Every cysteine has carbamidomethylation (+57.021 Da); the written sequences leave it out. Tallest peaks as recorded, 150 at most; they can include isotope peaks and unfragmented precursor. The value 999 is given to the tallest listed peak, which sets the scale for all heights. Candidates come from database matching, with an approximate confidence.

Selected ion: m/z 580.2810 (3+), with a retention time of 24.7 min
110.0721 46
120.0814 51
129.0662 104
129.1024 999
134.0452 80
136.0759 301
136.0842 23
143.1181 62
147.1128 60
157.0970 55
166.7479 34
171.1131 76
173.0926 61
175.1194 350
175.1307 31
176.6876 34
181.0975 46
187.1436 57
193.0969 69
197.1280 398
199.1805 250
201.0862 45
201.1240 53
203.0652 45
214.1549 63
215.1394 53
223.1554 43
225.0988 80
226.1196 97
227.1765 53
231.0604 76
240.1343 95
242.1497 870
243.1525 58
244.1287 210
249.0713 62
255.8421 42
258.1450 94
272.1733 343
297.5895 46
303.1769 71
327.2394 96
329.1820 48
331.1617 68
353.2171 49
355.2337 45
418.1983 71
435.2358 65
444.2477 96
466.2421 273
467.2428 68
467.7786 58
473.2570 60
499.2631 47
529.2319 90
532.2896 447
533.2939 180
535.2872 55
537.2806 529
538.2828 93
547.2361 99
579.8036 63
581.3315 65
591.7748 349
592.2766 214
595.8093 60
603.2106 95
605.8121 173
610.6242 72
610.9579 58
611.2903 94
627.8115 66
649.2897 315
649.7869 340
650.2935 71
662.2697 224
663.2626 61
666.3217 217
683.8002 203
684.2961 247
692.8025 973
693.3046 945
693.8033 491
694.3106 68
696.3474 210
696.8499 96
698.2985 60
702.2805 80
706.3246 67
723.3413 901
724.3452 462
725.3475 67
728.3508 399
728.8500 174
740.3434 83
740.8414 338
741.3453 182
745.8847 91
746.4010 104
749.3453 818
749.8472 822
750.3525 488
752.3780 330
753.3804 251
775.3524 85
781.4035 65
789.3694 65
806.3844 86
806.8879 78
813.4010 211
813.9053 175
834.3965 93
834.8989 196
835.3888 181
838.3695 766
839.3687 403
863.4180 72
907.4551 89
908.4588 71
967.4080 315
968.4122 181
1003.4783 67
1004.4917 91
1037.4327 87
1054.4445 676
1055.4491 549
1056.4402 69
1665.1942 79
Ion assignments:
mz,ion
129.0662,b2
136.0759,immonium Y
143.1181,internal GL-CO
171.1131,internal GL
173.0926,internal EA-CO
175.1194,y1
199.1805,internal LL-CO
201.0862,internal EA
201.1240,internal LS
203.0652,internal SD
214.1549,a3
227.1765,internal LL
242.1497,b3
243.1525,b3 isotope
244.1287,internal DK
303.1769,y2
327.2394,a4
331.1617,internal SDK
355.2337,b4
444.2477,internal LSDK
466.2421,y3
467.2428,y3 isotope
537.2806,y4
538.2828,y4 isotope
591.7748,y10++
592.2766,y10++ isotope
649.2897,y11++
649.7869,y11++ isotope
650.2935,y11++ 2nd isotope
666.3217,y5
683.8002,y12-H2O++
684.2961,y12-NH3++
692.8025,y12++
693.3046,y12++ isotope
693.8033,y12++ 2nd isotope
694.3106,y12++ 3rd isotope
706.3246,y6-NH3
723.3413,y6
724.3452,y6 isotope
725.3475,y6 2nd isotope
740.3434,y13-H2O++
749.3453,y13++
749.8472,y13++ isotope
750.3525,y13++ 2nd isotope
834.3965,y15++
838.3695,y7
839.3687,y7 isotope
967.4080,y8
968.4122,y8 isotope
1054.4445,y9
1055.4491,y9 isotope
Call: AGLLSDKSEN(deam)GEAYQR
Certainty: 0.99
Lower-ranked matches: none
Monoisotopic mass: 1737.8170 Da
Error: +2.4 ppm
From protein: Zinc transporter ZIP11 (SLC39A11, Q8N1S5)
Residues: 146-161
Organism: Homo sapiens

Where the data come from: Organism: Homo sapiens. Proteins were subjected to digestion with trypsin. Method used for fragmentation: HCD.